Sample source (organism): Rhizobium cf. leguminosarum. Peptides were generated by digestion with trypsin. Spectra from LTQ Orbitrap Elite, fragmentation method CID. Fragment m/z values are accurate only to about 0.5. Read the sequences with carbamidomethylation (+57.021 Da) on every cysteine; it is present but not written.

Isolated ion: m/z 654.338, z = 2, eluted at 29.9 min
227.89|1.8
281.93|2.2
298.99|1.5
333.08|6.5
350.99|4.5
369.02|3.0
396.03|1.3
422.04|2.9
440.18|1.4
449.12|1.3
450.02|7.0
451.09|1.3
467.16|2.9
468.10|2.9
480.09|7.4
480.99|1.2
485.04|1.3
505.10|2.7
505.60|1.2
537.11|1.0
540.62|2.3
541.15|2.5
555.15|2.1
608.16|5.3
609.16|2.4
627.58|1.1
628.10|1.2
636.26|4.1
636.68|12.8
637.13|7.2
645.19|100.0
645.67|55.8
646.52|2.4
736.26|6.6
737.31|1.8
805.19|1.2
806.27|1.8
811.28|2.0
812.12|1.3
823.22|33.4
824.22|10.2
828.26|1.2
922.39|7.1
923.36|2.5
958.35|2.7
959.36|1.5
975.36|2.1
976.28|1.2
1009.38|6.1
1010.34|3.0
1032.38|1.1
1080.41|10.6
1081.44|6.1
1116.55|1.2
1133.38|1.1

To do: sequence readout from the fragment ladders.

Charge 2+ and m/z 654.338 put the neutral mass of the precursor at 1306.661 Da.

y fragments, read from the C-terminus, starting with one water and one proton (19.018):
y ion 333.08: +314.06 = maybe K/Q + W; order not shown
y ion 480.09: +147.01 = F
y ion 608.16: +128.07 = K/Q
y ion 736.26: +128.10 = K/Q
y ion 823.22: +86.96 = S
y ion 922.39: +99.17 = V
y ion 1009.38: +86.99 = S
y ion 1080.41: +71.03 = A
The last y ion falls 227.26 short of MH+, which corresponds to maybe A + R, or K/Q + V, or L/I + N; order not shown

b series from the N-terminal end, starting value H+ (1.007):
b ion 828.26: +827.25 = an unassigned stretch
b ion 975.36: +147.10 = F
b ion 1032.38: +57.02 = G
Subtract the last b ion from the whole peptide (MH+, less water): 257.28 = maybe A + W, or C(+57.02) + P, or E + K/Q, or R + T; order not shown

Sequence with mass gaps: [227.26 Da]ASVS(K/Q)(K/Q)FG[257.28 Da].

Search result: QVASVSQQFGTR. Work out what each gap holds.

Gap 227.26 -> QV (227.127)
Gap 257.28 -> TR (257.149)
Total: 1306.663 Da calculated, 1306.661 Da from the precursor.

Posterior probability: 99%
Labelled peaks: b_3-NH3 (281.93); y_3 (333.08); b_4-NH3 (369.02); b_5-H2O (467.16); b_5-NH3 (468.10); y_4 (480.09); y_4+i (480.99); y_9(2+) (505.10); y_10(2+) (540.62); b_6-NH3 (555.15); y_5 (608.16); y_5+i (609.16); precursor-H2O(2+) (645.19); y_6 (736.26); y_6+i (737.31); b_8-NH3 (811.28); b_8-NH3+i (812.12); y_7 (823.22); y_7+i (824.22); b_8 (828.26); y_8 (922.39); y_8+i (923.36); b_9-NH3 (958.35); b_9-NH3+i (959.36); b_9 (975.36); b_9+i (976.28); y_9 (1009.38); y_9+i (1010.34); b_10 (1032.38); y_10 (1080.41); y_10+i (1081.44)